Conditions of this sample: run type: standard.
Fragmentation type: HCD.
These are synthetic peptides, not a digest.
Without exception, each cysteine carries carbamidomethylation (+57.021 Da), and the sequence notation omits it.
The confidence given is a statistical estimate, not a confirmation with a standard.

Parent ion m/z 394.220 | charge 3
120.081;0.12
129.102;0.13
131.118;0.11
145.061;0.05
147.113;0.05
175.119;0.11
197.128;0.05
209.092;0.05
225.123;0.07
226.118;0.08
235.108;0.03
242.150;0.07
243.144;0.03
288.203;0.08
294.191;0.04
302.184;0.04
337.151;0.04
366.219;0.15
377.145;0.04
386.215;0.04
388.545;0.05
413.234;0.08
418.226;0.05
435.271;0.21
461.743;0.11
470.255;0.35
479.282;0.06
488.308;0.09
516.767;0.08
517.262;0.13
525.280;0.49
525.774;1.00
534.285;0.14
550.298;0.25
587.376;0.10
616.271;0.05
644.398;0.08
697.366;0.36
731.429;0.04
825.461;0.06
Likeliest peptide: LQNKFDFLR
Reliability: 99%
Alternatives: -
Mods: none; Chemical formula: C55H85N15O14; Stretches of unproven order: none
Interpreted peaks: 120.081 imm F | 175.119 y1 | 225.123 b2-NH3 | 242.150 b2 | 243.144 int NK | 288.203 y2 | 388.545 p-NH3^3 | 413.234 y6^2 | 435.271 y3 | 461.743 y7-NH3^2 | 470.255 y7^2 | 525.280 y8-H2O^2 | 525.774 y8-NH3^2 | 534.285 y8^2 | 550.298 y4 | 697.366 y5 | 825.461 y6